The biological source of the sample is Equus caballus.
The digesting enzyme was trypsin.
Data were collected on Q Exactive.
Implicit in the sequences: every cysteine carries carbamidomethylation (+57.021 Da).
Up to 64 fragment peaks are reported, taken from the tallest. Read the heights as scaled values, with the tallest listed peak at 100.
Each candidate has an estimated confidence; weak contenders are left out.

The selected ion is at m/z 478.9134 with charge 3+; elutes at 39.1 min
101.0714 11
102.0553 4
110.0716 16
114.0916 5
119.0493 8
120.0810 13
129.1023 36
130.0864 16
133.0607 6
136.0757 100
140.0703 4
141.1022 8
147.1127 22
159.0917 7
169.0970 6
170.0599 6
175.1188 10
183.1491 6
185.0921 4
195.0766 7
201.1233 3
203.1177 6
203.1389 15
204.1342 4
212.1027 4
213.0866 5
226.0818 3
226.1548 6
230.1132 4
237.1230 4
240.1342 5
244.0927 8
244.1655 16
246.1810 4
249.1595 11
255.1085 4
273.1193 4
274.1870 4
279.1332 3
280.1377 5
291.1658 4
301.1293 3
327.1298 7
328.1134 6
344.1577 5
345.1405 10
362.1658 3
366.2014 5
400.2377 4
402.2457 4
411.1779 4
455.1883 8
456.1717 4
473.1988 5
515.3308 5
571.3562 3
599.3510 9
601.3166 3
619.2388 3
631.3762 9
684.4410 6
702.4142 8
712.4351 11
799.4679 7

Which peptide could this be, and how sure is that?
QTDQYPAANSLVK
Conf.: very strong

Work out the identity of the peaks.
a1 (101.0714); y1-H2O (129.1023); y1-NH3 (130.0864); Y immonium (136.0757); int PA-CO (141.1022); y1 (147.1127); int PA (169.0970); int SL (201.1233); b2-H2O (212.1027); b2-NH3 (213.0866); b2 (230.1132); int PAA (240.1342); int DQ (244.0927); y2 (246.1810); int ANS-H2O (255.1085); int ANS (273.1193); b3-H2O (327.1298); b3-NH3 (328.1134); int AANS (344.1577); b3 (345.1405); y8^2 (400.2377); b4-H2O (455.1883); b4-NH3 (456.1717); b4 (473.1988); b5-NH3 (619.2388); y6 (631.3762); y7 (702.4142); y8 (799.4679)